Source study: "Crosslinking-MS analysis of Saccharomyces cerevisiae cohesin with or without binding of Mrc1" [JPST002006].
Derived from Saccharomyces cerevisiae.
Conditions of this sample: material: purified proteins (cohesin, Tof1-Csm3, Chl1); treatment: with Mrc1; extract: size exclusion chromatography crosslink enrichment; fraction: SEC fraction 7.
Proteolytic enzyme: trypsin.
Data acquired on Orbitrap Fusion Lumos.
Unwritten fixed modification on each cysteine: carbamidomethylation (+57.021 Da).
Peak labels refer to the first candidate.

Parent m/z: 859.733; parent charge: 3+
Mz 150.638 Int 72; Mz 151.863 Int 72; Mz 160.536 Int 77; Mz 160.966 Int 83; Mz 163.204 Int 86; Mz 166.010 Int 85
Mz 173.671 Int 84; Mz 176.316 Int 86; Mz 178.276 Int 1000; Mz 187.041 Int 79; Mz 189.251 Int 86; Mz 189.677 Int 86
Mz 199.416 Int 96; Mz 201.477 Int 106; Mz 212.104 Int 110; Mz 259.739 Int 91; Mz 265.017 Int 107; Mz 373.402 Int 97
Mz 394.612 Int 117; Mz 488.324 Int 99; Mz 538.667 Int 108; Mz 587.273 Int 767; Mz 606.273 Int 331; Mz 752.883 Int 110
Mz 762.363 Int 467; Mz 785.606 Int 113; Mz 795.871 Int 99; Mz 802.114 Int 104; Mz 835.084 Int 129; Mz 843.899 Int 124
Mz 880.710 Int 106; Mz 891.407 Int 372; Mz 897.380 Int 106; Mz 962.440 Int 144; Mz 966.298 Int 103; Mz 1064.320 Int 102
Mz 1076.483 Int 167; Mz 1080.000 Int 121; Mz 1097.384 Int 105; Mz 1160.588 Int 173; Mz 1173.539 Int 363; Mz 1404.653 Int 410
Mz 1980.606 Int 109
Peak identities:
212.104 internal PN
587.273 y12^2+
606.273 y6
762.363 y8
843.899 b15^2+
891.407 y9
962.440 y10
1076.483 y11
1160.588 b10
1173.539 y12
1404.653 b12
Possible sequences:
1. VKLDLFADEEDEPNAEGVGEASDK (high)
PTMs: none | Intensity explained: 46% | Bonds covered: 7 of 23 | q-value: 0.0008 | Residues whose order the peaks leave open: V1-E10, D11-E12, G17-V18, G19-K24